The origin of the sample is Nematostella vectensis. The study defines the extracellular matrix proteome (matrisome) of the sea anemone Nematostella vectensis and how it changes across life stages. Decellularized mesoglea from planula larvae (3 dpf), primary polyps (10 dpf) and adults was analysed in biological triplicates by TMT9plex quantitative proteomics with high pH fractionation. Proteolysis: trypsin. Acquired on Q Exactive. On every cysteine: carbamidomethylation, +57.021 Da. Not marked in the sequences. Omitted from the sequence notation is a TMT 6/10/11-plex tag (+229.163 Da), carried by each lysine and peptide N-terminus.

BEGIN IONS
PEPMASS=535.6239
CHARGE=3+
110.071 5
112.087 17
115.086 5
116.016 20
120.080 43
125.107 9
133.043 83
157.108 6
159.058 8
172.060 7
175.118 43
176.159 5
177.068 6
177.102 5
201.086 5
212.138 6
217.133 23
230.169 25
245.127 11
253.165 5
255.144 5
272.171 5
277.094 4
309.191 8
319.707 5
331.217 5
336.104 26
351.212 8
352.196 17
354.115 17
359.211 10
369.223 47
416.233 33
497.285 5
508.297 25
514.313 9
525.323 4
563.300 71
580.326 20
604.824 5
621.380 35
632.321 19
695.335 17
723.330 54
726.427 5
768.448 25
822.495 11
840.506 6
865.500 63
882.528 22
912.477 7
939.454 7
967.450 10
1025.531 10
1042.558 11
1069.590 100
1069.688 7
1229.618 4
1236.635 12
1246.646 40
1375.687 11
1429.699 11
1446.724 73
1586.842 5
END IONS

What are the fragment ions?
  175.118 y1 +R
  272.171 y2 +P
  369.223 y3 +P
  525.323 y4 +R
  319.707 y5^2+ +I
  882.528 y7 +PF
  1042.558 y8 +C
  1246.646 y10 +GF
  359.211 b1 +E
  416.233 b2 +G
  563.300 b3 +F
  723.330 b4 +C
  967.450 b6 +PF
  1236.635 b8 +IR
  157.108 y1-H2O
  255.144 y2-NH3
  351.212 y3-H2O
  352.196 y3-NH3
  508.297 y4-NH3
  621.380 y5-NH3
  768.448 y6-NH3
  865.500 y7-NH3
  1025.531 y8-NH3
  1229.618 y10-NH3
  331.217 a1
  695.335 a4
  939.454 a6
  217.133 PF-CO internal
  245.127 PF internal
  514.313 PFIR internal
  112.087 imm R-NH3
  120.080 imm F
  133.043 imm C(cam)
  230.169 intact tag

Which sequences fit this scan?
- EGFCPFIRPPR [0.99]